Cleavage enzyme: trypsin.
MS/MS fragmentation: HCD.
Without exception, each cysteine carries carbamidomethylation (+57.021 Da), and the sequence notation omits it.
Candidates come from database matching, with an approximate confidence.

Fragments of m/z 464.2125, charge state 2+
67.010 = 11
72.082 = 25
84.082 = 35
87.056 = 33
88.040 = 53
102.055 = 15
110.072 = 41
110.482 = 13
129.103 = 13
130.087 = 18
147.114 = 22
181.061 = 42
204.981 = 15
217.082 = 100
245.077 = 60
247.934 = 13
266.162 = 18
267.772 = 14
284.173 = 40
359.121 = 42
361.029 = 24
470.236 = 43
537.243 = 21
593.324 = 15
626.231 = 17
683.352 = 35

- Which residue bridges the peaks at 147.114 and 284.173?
  The gap equals 137.059 and corresponds to histidine (H), which has a residue mass of 137.059.

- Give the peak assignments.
  y1 +K (147.114), y2 +H (284.173), y4 +GE (470.236), y6 +NV (683.352), b2 +DE (245.077), b3 +N (359.121), y1-H2O (129.103), y1-NH3 (130.087), y2-H2O (266.162), a1 (88.040), a2 (217.082), imm. V (72.082), imm. K-NH3 (84.082), imm. N (87.056), imm. E (102.055), imm. H (110.072)

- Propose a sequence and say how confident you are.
  DENVGEHK
Certainty: almost certain, 99%
Other candidates: none close

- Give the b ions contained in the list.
  b2 and b3.

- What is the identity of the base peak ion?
  m/z 217.082 = a2; the first 2 residues (DE), charge 1+, minus CO.